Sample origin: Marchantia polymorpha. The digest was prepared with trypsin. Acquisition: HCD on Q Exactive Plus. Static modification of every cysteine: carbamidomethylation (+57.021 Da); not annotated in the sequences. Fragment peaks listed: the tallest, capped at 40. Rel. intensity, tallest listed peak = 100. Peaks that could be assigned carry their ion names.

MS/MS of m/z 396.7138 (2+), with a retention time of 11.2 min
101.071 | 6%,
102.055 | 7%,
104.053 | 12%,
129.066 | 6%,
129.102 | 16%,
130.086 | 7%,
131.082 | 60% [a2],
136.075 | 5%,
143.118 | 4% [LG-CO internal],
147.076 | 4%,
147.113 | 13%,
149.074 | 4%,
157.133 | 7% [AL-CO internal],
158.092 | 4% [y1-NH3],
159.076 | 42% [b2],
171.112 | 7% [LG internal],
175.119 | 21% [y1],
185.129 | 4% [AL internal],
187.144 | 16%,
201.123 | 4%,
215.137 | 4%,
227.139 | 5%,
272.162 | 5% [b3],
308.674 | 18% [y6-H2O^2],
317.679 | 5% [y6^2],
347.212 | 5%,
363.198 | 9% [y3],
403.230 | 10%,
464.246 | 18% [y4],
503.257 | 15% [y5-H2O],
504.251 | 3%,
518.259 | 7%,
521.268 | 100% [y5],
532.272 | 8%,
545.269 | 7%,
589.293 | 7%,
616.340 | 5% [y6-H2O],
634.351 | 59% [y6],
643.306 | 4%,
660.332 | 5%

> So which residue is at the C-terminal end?
Arginine, i.e. R.

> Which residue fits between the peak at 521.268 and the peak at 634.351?
Subtraction gives 113.083, which matches the residue mass of leucine or isoleucine (L/I) (113.084).

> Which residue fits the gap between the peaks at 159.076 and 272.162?
The gap amounts to 113.086; the matching residue is leucine or isoleucine (L/I) at residue mass 113.084.

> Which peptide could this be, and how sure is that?
SALGTSTR
Match probability: 99%

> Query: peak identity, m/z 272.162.
Peak m/z 272.162 -> b3: the first 3 residues (SAL), charge 1+.

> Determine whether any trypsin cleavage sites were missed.
It has none.